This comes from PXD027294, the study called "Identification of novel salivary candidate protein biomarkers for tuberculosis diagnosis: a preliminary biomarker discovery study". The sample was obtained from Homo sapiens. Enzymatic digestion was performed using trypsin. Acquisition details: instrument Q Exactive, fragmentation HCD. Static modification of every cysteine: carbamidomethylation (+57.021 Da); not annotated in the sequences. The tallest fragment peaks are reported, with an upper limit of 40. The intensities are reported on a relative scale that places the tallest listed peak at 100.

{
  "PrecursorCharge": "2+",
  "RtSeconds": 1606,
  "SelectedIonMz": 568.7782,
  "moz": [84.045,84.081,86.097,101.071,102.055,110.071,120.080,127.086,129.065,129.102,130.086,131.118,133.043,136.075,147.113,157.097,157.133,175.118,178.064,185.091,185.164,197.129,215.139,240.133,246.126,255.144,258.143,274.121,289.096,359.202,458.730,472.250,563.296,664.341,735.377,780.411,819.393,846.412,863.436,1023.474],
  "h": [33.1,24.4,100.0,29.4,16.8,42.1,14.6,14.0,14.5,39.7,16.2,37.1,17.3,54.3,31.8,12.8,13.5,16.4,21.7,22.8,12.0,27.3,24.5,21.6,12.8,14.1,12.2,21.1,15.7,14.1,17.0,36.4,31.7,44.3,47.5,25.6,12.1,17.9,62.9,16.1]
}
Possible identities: {"ICQATGFSPR": "99%"}
Calculated mass: 1135.5444 Da
Mass error: -2.3 ppm
Matched intensity: 47%
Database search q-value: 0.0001
Observed mass: 1135.542 Da
Specificity: one end was not made by the enzyme
Order taken from the database: G6-F7, S8-P9
Assignments: imm Q-NH3 at 84.05 | imm L/I at 86.10 | imm Q at 101.07 | imm F at 120.08 | imm C(cam) at 133.04 | y1 at 175.12 | a2 at 246.13 | y2-NH3 at 255.14 | b2 at 274.12 | y3 at 359.20 | y5 at 563.30 | y6 at 664.34 | y7 at 735.38 | y8-NH3 at 846.41 | y8 at 863.44 | y9 at 1023.47